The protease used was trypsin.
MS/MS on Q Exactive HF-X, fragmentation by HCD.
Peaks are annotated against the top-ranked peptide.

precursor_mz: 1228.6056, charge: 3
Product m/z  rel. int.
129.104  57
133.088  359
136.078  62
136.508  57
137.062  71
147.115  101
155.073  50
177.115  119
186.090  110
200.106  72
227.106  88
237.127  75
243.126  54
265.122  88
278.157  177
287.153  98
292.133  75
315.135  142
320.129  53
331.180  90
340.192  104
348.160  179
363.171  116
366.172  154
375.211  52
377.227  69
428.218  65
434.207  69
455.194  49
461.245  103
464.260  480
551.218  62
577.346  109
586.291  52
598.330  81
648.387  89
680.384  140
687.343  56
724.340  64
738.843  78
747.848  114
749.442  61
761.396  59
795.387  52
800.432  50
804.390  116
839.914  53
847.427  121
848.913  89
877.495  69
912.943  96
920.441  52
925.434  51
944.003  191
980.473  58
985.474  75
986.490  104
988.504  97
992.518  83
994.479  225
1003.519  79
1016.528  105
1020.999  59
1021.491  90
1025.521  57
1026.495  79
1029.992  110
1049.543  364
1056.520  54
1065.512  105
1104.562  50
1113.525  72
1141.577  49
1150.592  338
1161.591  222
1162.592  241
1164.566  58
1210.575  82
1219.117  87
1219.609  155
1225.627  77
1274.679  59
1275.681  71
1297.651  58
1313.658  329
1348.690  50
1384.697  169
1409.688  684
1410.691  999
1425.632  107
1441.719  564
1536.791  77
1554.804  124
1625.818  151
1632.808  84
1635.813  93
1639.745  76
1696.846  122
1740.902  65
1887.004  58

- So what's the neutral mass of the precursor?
  The calculation (m/z − 1.00728) × 3 returns 3682.795 Da.

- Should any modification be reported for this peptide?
  No reportable modification.

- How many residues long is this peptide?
  Length: 36 residues.

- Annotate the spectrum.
  y14 (1441.719) | y4 (464.260) | y10 (1049.543) | y11 (1150.592) | y12 (1313.658) | b19 2+ (994.479) | y2 (278.157) | y13 (1384.697) | y15 (1554.804) | int(AQY) (363.171) | b16-H2O 2+ (804.390) | b15-H2O 2+ (747.848) | b20 2+ (1029.992) | y5 (577.346) | b21 2+ (1065.512) | y1 (147.115) | b18 2+ (912.943) | b20-NH3 2+ (1021.491) | y6 (648.387) | b17 2+ (848.913) | y9 (992.518) | int(PTSIAQ) (598.330) | y15-H2O (1536.791) | b19-H2O 2+ (985.474) | int(GAY) (292.133) | int(AQYA) (434.207) | y8 (877.495) | y3 (377.227) | immonium Y (136.078) | b20-H2O 2+ (1020.999) | y1-H2O (129.104) | b17-H2O 2+ (839.914) | b9 (925.434)

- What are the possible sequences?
  AMTELNGHATSNPTSIAQYAALGAYTGDQTAISVMK
Reliability: highly likely, 90%
Probably co-isolated: NAELSAEGFNFIGTGVSGGEEGALK (2+), giving b2 (186.090) | b3 (315.135) | b4 (428.218) | b6 (586.291) | y9 (847.427) | y11 (1003.519) | y12 (1104.562) | y13 (1161.591) | y14 (1274.679)